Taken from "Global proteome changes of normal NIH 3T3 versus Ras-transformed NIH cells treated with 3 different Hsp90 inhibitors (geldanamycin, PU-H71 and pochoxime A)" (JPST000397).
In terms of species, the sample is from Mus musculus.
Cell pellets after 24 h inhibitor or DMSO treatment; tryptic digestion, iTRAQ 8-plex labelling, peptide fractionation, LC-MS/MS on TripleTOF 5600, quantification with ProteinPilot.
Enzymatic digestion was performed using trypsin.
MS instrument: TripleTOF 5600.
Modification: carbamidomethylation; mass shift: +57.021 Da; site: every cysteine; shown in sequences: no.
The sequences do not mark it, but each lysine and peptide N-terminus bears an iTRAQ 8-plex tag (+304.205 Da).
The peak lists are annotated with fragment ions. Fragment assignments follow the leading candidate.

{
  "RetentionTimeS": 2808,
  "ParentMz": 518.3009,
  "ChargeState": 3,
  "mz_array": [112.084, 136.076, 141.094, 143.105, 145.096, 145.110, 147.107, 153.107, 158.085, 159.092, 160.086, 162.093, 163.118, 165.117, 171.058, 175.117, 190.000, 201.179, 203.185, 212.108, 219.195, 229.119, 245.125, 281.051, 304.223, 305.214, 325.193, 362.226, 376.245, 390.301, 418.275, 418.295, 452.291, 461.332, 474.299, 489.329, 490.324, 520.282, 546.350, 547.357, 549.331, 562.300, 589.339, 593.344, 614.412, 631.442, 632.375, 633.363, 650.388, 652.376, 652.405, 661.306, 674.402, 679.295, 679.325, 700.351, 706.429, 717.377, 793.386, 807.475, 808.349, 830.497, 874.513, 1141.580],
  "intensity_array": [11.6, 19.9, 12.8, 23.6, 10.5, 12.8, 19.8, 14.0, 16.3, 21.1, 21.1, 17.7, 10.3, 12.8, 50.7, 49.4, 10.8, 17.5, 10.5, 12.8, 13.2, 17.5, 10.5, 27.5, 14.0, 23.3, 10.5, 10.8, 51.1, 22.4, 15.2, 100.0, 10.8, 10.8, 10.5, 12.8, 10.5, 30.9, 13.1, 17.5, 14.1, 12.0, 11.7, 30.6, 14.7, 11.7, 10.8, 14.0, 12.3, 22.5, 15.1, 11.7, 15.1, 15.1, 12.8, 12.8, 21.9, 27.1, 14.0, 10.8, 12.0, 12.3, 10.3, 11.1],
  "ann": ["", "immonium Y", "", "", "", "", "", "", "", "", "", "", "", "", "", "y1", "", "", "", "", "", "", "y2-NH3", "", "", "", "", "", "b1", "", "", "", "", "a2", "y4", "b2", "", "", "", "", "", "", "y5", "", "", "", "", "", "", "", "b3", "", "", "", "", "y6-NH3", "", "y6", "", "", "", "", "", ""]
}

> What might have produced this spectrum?
ALYALQDIVSR
Probability: 99%